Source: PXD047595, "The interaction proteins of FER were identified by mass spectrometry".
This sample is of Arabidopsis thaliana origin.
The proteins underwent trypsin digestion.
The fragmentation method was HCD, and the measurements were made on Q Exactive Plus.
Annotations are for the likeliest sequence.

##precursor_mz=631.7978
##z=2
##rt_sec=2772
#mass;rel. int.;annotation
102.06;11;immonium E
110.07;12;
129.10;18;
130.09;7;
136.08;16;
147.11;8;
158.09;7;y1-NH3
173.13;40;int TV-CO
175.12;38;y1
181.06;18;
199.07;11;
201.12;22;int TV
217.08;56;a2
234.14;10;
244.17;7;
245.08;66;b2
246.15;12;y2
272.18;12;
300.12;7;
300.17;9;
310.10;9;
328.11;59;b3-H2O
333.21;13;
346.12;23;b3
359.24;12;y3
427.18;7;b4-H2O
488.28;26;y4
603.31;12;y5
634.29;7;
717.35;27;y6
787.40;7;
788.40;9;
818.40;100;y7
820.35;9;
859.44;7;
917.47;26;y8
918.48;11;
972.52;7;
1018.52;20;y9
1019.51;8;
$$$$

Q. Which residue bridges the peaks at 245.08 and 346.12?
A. They sit 101.04 apart, and that matches threonine (T) (residue mass 101.05).

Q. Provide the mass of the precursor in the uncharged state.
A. With 1.00728 as the proton mass, (m/z − 1.00728) × 2 = 1261.581 Da.

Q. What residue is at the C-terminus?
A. R, arginine.

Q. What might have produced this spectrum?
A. DETVTNDEIAR (high, 99%)

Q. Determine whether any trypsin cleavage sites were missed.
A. The peptide contains none.

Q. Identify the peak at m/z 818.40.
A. mz=818.40; ion=y7; description=the last 7 residues (TNDEIAR), charge 1+

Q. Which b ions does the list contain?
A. b2 and b3.